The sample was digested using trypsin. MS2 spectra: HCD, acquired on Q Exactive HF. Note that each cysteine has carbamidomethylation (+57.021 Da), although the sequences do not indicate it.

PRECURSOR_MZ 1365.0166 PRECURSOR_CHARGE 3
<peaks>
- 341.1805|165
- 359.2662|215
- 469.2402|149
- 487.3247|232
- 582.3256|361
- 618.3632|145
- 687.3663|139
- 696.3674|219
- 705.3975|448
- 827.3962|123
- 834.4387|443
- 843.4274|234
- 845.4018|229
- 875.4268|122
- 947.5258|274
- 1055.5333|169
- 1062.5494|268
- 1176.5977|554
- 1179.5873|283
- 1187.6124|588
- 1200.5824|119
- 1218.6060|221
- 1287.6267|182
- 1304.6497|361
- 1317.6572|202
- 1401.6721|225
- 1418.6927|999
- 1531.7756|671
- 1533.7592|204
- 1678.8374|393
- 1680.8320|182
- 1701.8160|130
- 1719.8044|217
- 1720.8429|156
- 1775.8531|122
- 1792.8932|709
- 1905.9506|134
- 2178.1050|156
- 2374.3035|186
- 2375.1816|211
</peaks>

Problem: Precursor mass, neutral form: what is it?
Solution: 4092.028 Da, which is the difference m/z − 1.00728 multiplied by 3.

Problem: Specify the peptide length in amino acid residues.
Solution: A total of 38 residues.

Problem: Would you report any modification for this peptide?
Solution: No, none.

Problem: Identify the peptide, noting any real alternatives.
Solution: GISTINGSDPLYVVDGMPVGTNINFLNQNDIESMQVLK
Assignment confidence: confident, 99%
Could also be: nothing close

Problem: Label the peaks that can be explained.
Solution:
1418.6927 → y12
1792.8932 → y15
1531.7756 → b15
1187.6124 → y21^2
1176.5977 → y10
705.3975 → y6
834.4387 → y7
1678.8374 → y14
582.3256 → internal-PVGTNI
1304.6497 → y11
947.5258 → y8
1062.5494 → y9
487.3247 → y4
845.4018 → b9
1401.6721 → y12-17
1218.6060 → b12
1719.8044 → b17
359.2662 → y3
1317.6572 → b13
1287.6267 → y11-17
1055.5333 → b11
341.1805 → b4-18
2178.1050 → y19
469.2402 → internal-PVGTN
618.3632 → y5
1905.9506 → y16
1701.8160 → b17-18
827.3962 → b9-18
1775.8531 → y15-17
1200.5824 → b12-18

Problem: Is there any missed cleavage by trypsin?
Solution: There are none.

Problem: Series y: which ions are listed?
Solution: y3, y4, y5, y6, y7, y8, y9, y10, y11, y12, y14, y15, y16, y19 and y21.

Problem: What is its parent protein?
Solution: TonB-dependent receptor (PBR_0283, D8DV04), residues 166 to 203.

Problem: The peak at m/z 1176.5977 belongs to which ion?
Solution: m/z 1176.5977 corresponds to y10, i.e. the last 10 residues (NDIESMQVLK), charge 1+.